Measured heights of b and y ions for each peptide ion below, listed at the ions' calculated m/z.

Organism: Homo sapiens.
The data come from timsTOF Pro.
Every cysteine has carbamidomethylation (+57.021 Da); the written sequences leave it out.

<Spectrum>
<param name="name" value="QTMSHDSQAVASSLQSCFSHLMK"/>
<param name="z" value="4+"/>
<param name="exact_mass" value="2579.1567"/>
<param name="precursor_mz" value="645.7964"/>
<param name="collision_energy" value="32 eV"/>
<ions>
  <Peak mz="391.237" intensity="3643" ann="y3+"/>
  <Peak mz="394.156" intensity="5830" ann="b7++"/>
  <Peak mz="528.296" intensity="4370" ann="y4+"/>
  <Peak mz="578.756" intensity="8408" ann="b11++"/>
  <Peak mz="585.245" intensity="5229" ann="b5+"/>
  <Peak mz="615.328" intensity="6621" ann="y5+"/>
  <Peak mz="625.805" intensity="5034" ann="y10++"/>
  <Peak mz="669.321" intensity="10000" ann="y11++"/>
  <Peak mz="700.272" intensity="7881" ann="b6+"/>
  <Peak mz="712.837" intensity="6558" ann="y12++"/>
  <Peak mz="722.330" intensity="7217" ann="b14++"/>
  <Peak mz="748.355" intensity="3643" ann="y13++"/>
  <Peak mz="762.397" intensity="1523" ann="y6+"/>
  <Peak mz="786.360" intensity="6558" ann="b15++"/>
  <Peak mz="787.304" intensity="4106" ann="b7+"/>
  <Peak mz="797.889" intensity="5762" ann="y14++"/>
  <Peak mz="915.362" intensity="5830" ann="b8+"/>
  <Peak mz="922.427" intensity="5166" ann="y7+"/>
  <Peak mz="986.400" intensity="6689" ann="b9+"/>
  <Peak mz="1009.459" intensity="5430" ann="y8+"/>
  <Peak mz="1085.468" intensity="1854" ann="b10+"/>
  <Peak mz="1137.518" intensity="4900" ann="y9+"/>
  <Peak mz="1250.602" intensity="4304" ann="y10+"/>
</ions>
</Spectrum>

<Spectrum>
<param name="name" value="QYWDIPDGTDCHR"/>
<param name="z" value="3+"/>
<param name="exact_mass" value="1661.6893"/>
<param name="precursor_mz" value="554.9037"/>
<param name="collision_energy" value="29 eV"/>
<ions>
  <Peak mz="292.129" intensity="3721" ann="b2+"/>
  <Peak mz="312.178" intensity="4817" ann="y2+"/>
  <Peak mz="344.645" intensity="8599" ann="y5++"/>
  <Peak mz="472.209" intensity="1464" ann="y3+"/>
  <Peak mz="478.208" intensity="2134" ann="b3+"/>
  <Peak mz="479.196" intensity="7925" ann="y8++"/>
  <Peak mz="535.738" intensity="4451" ann="y9++"/>
  <Peak mz="587.235" intensity="2927" ann="y4+"/>
  <Peak mz="593.235" intensity="1342" ann="b4+"/>
  <Peak mz="593.251" intensity="6343" ann="y10++"/>
  <Peak mz="686.291" intensity="3660" ann="y11++"/>
  <Peak mz="688.283" intensity="3354" ann="y5+"/>
  <Peak mz="706.320" intensity="5181" ann="b5+"/>
  <Peak mz="745.305" intensity="10000" ann="y6+"/>
  <Peak mz="860.332" intensity="7075" ann="y7+"/>
  <Peak mz="957.384" intensity="5425" ann="y8+"/>
</ions>
</Spectrum>

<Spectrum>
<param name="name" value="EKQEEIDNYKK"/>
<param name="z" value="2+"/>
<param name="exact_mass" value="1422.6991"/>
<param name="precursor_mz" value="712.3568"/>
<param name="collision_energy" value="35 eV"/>
<ions>
  <Peak mz="438.271" intensity="5786" ann="y3+"/>
  <Peak mz="515.246" intensity="8140" ann="b4+"/>
  <Peak mz="667.341" intensity="4412" ann="y5+"/>
  <Peak mz="780.425" intensity="1078" ann="y6+"/>
  <Peak mz="909.468" intensity="10000" ann="y7+"/>
  <Peak mz="986.443" intensity="9512" ann="b8+"/>
  <Peak mz="1038.510" intensity="9019" ann="y8+"/>
  <Peak mz="1149.506" intensity="7158" ann="b9+"/>
  <Peak mz="1166.569" intensity="4412" ann="y9+"/>
  <Peak mz="1277.601" intensity="3430" ann="b10+"/>
</ions>
</Spectrum>